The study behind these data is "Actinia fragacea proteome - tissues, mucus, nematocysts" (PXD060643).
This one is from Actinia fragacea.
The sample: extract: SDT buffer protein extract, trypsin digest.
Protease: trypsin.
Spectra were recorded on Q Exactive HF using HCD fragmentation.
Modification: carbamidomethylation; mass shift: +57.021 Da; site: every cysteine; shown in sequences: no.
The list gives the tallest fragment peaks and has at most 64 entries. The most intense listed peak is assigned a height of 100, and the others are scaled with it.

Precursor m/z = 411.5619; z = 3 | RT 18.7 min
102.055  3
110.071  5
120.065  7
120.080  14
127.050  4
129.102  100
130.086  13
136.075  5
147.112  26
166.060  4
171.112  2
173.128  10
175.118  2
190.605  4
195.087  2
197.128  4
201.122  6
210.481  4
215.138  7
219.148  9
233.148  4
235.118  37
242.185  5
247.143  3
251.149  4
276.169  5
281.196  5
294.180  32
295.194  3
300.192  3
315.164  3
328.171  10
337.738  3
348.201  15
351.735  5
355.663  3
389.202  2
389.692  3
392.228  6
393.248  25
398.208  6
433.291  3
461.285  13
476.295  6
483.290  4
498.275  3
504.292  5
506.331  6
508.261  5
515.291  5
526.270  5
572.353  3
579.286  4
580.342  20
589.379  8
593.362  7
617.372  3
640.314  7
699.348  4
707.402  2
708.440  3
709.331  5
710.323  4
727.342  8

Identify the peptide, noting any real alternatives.
GNRPTNSIVFK 99%

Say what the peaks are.
120.080	immonium F
129.102	y1-H2O
130.086	y1-NH3
147.112	y1
197.128	y3++
276.169	y2-H2O
294.180	y2
300.192	int(SIV)
315.164	int(NSI)
328.171	b3
355.663	b7-NH3++
393.248	y3
498.275	a5
506.331	y4
508.261	b5-H2O
526.270	b5
593.362	y5
640.314	b6
699.348	a7
707.402	y6
709.331	b7-H2O
710.323	b7-NH3
727.342	b7